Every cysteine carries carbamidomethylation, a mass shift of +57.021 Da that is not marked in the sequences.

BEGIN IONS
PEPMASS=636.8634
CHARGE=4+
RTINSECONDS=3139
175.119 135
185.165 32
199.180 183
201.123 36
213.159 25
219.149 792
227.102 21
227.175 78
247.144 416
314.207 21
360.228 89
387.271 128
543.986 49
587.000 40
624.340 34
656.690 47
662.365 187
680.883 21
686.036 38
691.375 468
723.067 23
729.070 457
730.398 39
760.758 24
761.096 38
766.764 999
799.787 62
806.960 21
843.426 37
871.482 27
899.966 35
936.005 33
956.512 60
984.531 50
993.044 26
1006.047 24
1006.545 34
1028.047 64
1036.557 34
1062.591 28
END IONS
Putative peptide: FVLISPEELRIPSYIREDVLR
Confidence: near certain
Modified residues: none | Elemental formula: C117H190N30O33 | Theoretical neutral mass: 2543.4112 Da | Intensity explained: 91% | Cleavages seen: 11 of 20 | Protein: Aspartate carbamoyltransferase (pyrB, A0AAQ2UB41) | Organism: Roseburia intestinalis | Neutral mass: 2543.424 Da
Assigned peaks:
* 175.119 = y1
* 185.165 = internal VL-CO
* 199.180 = internal LI-CO
* 201.123 = internal IS
* 213.159 = internal VL
* 219.149 = a2
* 227.102 = internal PE
* 227.175 = internal LI
* 247.144 = b2
* 314.207 = internal LIS
* 360.228 = b3
* 387.271 = y3
* 543.986 = y13+++
* 587.000 = y14+++
* 624.340 = y10++
* 662.365 = y16+++
* 680.883 = y11++
* 691.375 = y17+++
* 729.070 = y18+++
* 766.764 = y19+++
* 799.787 = y20+++
* 806.960 = y13-NH3++
* 871.482 = y14-NH3++
* 936.005 = y15-NH3++
* 984.531 = y16-NH3++
* 993.044 = y16++
* 1028.047 = y17-NH3++
* 1036.557 = y17++

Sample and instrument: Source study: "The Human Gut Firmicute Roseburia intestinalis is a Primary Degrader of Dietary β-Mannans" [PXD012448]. Organism of origin: Roseburia intestinalis L1-82. Conditions of this sample: strain: L1-82; genome: PRJNA30005; medium: YCFA with 0.5% glucose; time: mid-exponential phase. The proteins underwent trypsin digestion. Recorded with HCD fragmentation (instrument: Q Exactive).